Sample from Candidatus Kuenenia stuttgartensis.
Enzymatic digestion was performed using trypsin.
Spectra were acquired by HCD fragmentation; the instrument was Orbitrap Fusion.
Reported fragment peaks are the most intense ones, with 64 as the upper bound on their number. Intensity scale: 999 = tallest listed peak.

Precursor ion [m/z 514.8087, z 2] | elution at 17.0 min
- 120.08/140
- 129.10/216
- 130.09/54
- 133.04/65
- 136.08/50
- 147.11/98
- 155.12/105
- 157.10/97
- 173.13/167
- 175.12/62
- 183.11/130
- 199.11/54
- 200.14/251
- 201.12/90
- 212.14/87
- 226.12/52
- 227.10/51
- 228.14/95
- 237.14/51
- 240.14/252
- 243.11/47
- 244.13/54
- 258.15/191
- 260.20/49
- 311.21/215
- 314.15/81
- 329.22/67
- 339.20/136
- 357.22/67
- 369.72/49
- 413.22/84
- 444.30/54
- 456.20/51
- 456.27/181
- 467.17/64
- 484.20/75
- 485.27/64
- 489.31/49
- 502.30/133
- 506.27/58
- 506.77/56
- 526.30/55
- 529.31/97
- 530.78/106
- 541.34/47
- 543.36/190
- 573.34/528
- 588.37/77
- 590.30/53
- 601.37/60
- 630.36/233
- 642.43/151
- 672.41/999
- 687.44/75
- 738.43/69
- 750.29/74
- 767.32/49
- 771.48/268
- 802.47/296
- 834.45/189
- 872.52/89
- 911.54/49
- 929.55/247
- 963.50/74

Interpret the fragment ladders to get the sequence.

For precursor m/z 514.8087 and charge 2+: neutral mass 1027.603 Da.

Beginning at water plus a proton (19.018), read the y ions from the C-terminus:
y1 147.11: +128.09 = K
y2 260.20: +113.09 = L/I
y4 502.30: +242.10 = maybe N + Q; order not shown
y5 573.34: +71.04 = A
y6 672.41: +99.07 = V
y7 771.48: +99.07 = V
y8 872.52: +101.04 = T
y9 929.55: +57.03 = G
Last y -> MH+ (whole peptide): 99.06 = V

b series, N-terminal residue first, counted from a proton (1.007):
b ion 157.10: +156.09 = maybe R, or G + V; order not shown
b ion 258.15: +101.05 = T
b ion 357.22: +99.07 = V

The steps fix VGTVVA[gap 242.10]LK, where a mass stands for residues that they leave open. L stands for leucine or isoleucine, which have the same mass.

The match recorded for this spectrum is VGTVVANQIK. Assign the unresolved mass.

242.10 Da is NQ, whose residues add up to 242.102.
Its calculated mass is 1027.603 Da, and the precursor gives 1027.603.

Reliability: almost certain
Peaks accounted for: {"y(1)+": 147.11, "y(2)+": 260.20, "y(4)+": 502.30, "y(5)+": 573.34, "y(6)+": 672.41, "y(7)+": 771.48, "y(8)+": 872.52, "y(9)+": 929.55, "b(2)+": 157.10, "b(3)+": 258.15, "b(4)+": 357.22, "y(1)-NH3+": 130.09, "y(4)-NH3+": 485.27, "y(9)-H2O+": 911.54, "y(9)-H2O++": 456.27, "b(3)-H2O+": 240.14, "b(4)-H2O+": 339.20, "a(2)+": 129.10, "a(4)+": 329.22, "TV-CO internal": 173.13, "TV-H2O internal": 183.11, "TV internal": 201.12, "NQ internal": 243.11, "ANQ internal": 314.15, "VANQ internal": 413.22}